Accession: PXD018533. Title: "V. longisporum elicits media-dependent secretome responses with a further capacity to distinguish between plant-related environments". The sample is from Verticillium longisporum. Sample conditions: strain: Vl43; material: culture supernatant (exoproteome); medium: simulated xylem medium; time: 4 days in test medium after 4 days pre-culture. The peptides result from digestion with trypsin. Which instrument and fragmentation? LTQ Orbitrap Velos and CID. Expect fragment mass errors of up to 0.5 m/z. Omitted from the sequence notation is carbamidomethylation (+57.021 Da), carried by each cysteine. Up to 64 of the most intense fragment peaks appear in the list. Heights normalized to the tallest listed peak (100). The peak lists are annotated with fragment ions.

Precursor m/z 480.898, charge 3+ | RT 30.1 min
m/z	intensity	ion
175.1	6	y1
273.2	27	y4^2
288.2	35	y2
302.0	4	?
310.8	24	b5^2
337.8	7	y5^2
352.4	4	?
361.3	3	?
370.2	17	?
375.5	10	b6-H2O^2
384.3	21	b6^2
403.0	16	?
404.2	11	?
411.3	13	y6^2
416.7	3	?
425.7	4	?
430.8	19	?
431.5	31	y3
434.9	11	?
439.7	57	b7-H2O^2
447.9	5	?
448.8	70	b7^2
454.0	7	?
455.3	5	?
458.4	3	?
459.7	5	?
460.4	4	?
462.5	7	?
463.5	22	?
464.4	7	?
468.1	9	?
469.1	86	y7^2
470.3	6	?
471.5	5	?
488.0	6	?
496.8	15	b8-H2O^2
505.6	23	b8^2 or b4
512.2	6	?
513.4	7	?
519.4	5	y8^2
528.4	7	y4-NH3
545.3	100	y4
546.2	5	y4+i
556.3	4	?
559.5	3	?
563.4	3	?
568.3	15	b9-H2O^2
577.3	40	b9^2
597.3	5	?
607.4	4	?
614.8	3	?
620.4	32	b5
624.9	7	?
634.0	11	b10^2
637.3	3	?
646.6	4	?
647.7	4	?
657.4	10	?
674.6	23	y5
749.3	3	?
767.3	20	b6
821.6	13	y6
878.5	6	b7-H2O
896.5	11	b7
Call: KQM[Oxidation]TDFENE[Methyl]LR
Posterior probability: 90%
Formula: C60H97N17O22S
Calculated mass: 1439.6715 Da
Share of listed intensity explained: 74%
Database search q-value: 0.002